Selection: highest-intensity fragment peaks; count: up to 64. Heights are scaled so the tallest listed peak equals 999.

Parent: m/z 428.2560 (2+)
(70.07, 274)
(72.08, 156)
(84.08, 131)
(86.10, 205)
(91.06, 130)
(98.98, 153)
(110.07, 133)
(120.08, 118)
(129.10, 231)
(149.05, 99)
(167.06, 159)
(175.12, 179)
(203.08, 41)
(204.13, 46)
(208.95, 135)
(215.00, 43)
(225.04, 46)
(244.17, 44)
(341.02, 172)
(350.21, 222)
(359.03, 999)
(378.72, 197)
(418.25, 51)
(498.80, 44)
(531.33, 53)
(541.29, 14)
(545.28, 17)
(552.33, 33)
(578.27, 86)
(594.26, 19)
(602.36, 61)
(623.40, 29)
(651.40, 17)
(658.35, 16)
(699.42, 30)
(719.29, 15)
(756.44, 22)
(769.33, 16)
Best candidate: VGPAIKDR
Estimated probability: 99%
Next best: n/a
PTMs: none
Mass error: +0.1 ppm
Bond coverage: 6 of 7
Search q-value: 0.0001
From protein: A-kinase anchor protein 1, mitochondrial (Akap1, O08715)
Species: Mus musculus
Observed mass: 854.497 Da
Residues the ladder does not order: K6-D7
Fragment ions: 70.07 (immonium P); 129.10 (a(2)+); 350.21 (y(6)++); 86.10 (immonium L/I); 378.72 (y(7)++); 175.12 (y(1)+); 72.08 (immonium V); 84.08 (immonium K-NH3); 602.36 (y(5)+); 531.33 (y(4)+); 418.25 (y(3)+); 699.42 (y(6)+); 756.44 (y(7)+)

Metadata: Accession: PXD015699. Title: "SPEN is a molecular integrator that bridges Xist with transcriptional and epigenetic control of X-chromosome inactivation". Source organism: Mus musculus. Experimental condition: material: nuclear extract; extract: GFP-trap immunoprecipitate. The digestion used trypsin. MS instrument: Q Exactive HF-X | fragmentation: HCD.